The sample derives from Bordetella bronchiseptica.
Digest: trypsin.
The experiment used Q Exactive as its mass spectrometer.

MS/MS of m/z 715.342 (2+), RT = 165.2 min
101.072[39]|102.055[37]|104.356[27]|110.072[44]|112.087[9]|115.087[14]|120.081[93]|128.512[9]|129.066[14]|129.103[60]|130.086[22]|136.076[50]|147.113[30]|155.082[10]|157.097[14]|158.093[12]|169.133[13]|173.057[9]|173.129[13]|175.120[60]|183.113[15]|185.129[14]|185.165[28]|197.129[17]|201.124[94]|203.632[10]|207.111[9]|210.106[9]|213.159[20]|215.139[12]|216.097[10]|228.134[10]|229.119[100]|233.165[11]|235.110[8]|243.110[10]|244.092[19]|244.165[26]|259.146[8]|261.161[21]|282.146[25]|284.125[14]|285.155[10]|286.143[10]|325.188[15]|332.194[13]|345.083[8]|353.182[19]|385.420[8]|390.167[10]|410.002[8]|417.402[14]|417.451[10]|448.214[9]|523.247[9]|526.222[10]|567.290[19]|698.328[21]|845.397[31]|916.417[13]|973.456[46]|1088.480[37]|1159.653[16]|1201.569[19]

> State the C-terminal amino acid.
Arginine, symbol R.

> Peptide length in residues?
It contains 12 residues.

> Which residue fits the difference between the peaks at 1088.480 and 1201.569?
Measured gap 113.089 versus residue mass 113.084: a match to leucine or isoleucine (L/I).

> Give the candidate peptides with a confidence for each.
* VELDGAFMYTQR (prob. 99%)

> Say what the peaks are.
imm. Q = 101.072; imm. E = 102.055; imm. R-NH3 = 112.087; imm. F = 120.081; int GA = 129.066; imm. Y = 136.076; y(1)-NH3+ = 158.093; int DG = 173.057; y(1)+ = 175.120; a(2)+ = 201.124; b(2)+ = 229.119; int DGA = 244.092; y(4)+ = 567.290; y(5)+ = 698.328; y(6)+ = 845.397; y(8)+ = 973.456; y(9)+ = 1088.480; y(10)+ = 1201.569

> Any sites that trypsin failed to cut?
No, none.

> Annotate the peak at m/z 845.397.
At m/z 845.397 the ion is y(6)+, which denotes the last 6 residues (FMYTQR), charge 1+.

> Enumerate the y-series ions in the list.
y1, y4, y5, y6, y8, y9 and y10.